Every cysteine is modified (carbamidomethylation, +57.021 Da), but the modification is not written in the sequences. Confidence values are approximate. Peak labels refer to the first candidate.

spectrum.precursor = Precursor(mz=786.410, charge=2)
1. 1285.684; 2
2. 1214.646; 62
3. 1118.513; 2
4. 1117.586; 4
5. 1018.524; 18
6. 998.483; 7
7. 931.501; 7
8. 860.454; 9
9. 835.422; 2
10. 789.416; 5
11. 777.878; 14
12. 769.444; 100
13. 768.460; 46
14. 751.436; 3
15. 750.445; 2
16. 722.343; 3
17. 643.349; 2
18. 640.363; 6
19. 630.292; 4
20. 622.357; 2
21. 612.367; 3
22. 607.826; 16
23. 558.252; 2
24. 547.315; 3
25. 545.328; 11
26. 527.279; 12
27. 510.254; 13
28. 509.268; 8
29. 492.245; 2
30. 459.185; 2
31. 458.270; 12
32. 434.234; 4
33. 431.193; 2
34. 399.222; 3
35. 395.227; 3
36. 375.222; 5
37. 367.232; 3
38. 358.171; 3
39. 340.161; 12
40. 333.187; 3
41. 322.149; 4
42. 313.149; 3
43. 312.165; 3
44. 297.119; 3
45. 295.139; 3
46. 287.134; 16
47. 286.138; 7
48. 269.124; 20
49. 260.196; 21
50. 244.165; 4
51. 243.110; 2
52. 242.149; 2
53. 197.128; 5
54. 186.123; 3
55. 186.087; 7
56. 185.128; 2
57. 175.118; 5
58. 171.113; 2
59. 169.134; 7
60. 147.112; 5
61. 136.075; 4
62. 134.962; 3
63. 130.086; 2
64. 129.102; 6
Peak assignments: {"175.118": "y(1)+", "333.187": "y(3)+", "434.234": "y(4)+", "547.315": "y(5)+", "789.416": "y(7)+", "860.454": "y(8)+", "931.501": "y(9)+", "1018.524": "y(10)+", "1117.586": "y(11)+", "1214.646": "y(12)+", "607.826": "y(12)++", "1285.684": "y(13)+", "643.349": "y(13)++", "186.087": "b(2)+", "287.134": "b(3)+", "358.171": "b(4)+", "269.124": "b(3)-H2O+", "340.161": "b(4)-H2O+"}
Putative peptide: ANTAPVSAANQLTSAR
Match confidence: 99%
PTMs: none
Calculated monoisotopic mass: 1570.8063 Da
Share of listed intensity explained: 35%
Species: Marchantia polymorpha
Observed mass: 1570.805 Da
Residues the ladder does not order: A1-N2, N10-Q11, S14-A15
Further peaks fit a co-eluting peptide: QPSYVYINSTGTSR (2+, m/z 786.89): b(3)+ 313.149, y(7)+ 722.343, y(8)+ 835.422, y(9)+ 998.483

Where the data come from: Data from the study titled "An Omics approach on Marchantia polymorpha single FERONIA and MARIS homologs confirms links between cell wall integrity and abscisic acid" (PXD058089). Sample organism: Marchantia polymorpha. Conditions of this sample: run type: fraction series; material: thallus with rhizoids; pooled conditions: Tak-1, Tak-2, Mpfer-1, Mpmri-1; extract: strong cation exchange fractionation; fraction: SCX fraction 5. Peptides were generated by digestion with trypsin. Instrument used: Q Exactive Plus. Fragmentation used: HCD.